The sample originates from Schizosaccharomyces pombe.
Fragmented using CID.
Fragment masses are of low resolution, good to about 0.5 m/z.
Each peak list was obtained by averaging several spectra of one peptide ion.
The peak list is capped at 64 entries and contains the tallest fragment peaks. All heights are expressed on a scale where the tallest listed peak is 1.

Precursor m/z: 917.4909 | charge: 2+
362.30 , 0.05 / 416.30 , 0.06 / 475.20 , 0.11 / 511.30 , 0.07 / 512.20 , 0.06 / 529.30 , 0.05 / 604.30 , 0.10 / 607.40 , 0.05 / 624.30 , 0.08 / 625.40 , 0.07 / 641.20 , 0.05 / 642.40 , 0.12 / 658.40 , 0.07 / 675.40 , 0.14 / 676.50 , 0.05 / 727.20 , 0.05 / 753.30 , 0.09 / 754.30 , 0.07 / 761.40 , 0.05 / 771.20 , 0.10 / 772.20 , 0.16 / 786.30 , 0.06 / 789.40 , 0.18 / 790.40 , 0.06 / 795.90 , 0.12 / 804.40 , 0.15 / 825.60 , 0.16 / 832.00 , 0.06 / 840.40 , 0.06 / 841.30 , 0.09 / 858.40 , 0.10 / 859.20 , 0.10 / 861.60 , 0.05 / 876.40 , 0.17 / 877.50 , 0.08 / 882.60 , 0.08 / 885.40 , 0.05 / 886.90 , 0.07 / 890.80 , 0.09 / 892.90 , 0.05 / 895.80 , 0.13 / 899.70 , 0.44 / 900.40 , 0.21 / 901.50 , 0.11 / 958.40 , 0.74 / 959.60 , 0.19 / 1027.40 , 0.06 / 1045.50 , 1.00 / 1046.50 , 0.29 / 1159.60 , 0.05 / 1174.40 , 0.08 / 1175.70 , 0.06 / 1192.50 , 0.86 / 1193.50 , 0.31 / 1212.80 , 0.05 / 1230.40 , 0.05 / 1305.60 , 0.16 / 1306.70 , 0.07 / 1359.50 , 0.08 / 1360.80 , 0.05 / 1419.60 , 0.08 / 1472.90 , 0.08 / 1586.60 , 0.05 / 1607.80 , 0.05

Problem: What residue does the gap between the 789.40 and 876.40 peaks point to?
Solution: The step is 87.00; serine (S) has residue mass 87.03 and matches it.

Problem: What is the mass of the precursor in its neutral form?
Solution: Result 1832.967 Da; calc: (m/z − 1.00728) × 2.

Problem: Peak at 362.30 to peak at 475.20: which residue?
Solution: Difference 112.90, in line with leucine or isoleucine (L/I) (residue mass 113.08).

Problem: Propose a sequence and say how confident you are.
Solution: LISTNLFSPWAELNTK - firm, 99%

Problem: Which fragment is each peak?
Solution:
- y9, 1045.50
- y10, 1192.50
- y8, 958.40
- y10 iso1, 1193.50
- y9 iso1, 1046.50
- y8 iso1, 959.60
- b7, 789.40
- b8, 876.40
- y11, 1305.60
- y14++, 804.40
- y6, 675.40
- b6, 642.40
- y4, 475.20
- b8-H2O, 858.40
- y5, 604.30
- b8 iso1, 877.50
- b6-H2O, 624.30
- y12, 1419.60
- b12, 1359.50
- y6-NH3, 658.40
- y11 iso1, 1306.70
- b5-H2O, 511.30
- y9-H2O, 1027.40
- b7 iso1, 790.40
- b5, 529.30
- y3, 362.30
- b10, 1159.60
- a7, 761.40
- y14, 1607.80
- y6 iso1, 676.50

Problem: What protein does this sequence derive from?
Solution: General negative regulator of transcription subunit 2 (not2, P87240), residues 170 to 185.

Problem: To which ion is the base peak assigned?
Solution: m/z 1045.50 is due to y9, that is, the last 9 residues (SPWAELNTK), charge 1+.

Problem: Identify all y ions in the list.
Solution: y3, y4, y5, y6, y8, y9, y10, y11, y12 and y14.

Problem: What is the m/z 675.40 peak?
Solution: The peak at m/z 675.40 comes from y6, that is, the last 6 residues (AELNTK), charge 1+.